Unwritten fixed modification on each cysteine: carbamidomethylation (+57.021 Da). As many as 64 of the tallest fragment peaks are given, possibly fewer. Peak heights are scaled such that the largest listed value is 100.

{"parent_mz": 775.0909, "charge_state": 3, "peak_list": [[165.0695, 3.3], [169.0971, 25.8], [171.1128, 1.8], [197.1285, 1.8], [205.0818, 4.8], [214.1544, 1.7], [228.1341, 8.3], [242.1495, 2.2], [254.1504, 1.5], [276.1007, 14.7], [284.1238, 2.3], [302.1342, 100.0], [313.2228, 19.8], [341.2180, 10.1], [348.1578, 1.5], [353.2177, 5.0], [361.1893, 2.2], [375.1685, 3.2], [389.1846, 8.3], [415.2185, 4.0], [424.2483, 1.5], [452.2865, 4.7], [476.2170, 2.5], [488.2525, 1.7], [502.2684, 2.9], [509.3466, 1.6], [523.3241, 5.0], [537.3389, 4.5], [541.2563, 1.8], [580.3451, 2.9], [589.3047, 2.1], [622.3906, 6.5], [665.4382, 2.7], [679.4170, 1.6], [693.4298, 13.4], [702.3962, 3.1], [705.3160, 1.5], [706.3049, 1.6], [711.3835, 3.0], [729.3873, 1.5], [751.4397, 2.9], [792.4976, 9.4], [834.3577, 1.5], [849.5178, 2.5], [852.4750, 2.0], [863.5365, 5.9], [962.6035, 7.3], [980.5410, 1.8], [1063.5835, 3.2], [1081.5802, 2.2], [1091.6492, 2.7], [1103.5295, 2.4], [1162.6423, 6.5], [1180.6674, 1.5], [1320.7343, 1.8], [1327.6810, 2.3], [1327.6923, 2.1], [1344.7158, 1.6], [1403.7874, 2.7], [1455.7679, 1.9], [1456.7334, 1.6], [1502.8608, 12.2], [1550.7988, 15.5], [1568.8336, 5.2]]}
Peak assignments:
205.0818 → y2
302.1342 → y3
415.2185 → y4
171.1128 → b2
228.1341 → b3
341.2180 → b4
537.3389 → b6
693.4298 → b8
792.4976 → b9
863.5365 → b10
962.6035 → b11
1091.6492 → b12
284.1238 → y3-H2O
1403.7874 → b15-H2O
1502.8608 → b16-H2O
313.2228 → a4
509.3466 → a6
665.4382 → a8
169.0971 → internal-PA
197.1285 → internal-PV
214.1544 → internal-QI-CO
242.1495 → internal-QI
254.1504 → internal-PVG
276.1007 → internal-M(ox)Q
348.1578 → internal-TVM(ox)
353.2177 → internal-PVGV
375.1685 → internal-VM(ox)Q
389.1846 → internal-M(ox)QI
452.2865 → internal-QIIP
476.2170 → internal-QTVM(ox)
488.2525 → internal-VM(ox)QI
502.2684 → internal-M(ox)QII
523.3241 → internal-PVGVVA
Assignment: LGGIPVGVVAVETQTVM(ox)QIIPAD - 99%
Mods: oxidation on M17
Precursor mass error: +0.2 ppm
Bond coverage: 12 of 22
Measured neutral mass: 2322.251 Da
Order not shown by the fragments: L1-G2, P5-V6, G7-V8, T13-I19, A22-D23

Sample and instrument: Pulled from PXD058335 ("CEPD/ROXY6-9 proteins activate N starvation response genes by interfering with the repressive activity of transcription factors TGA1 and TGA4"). The analysed material came from Arabidopsis thaliana. Experimental condition: strain: Col-0; material: root; treatment: biotin 150 µM, 1 h; extract: streptavidin pull-down of biotinylated proteins. The proteins underwent trypsin digestion. Instrument = Q Exactive HF. Fragments with a clear isotope pattern were recalculated as singly charged ions.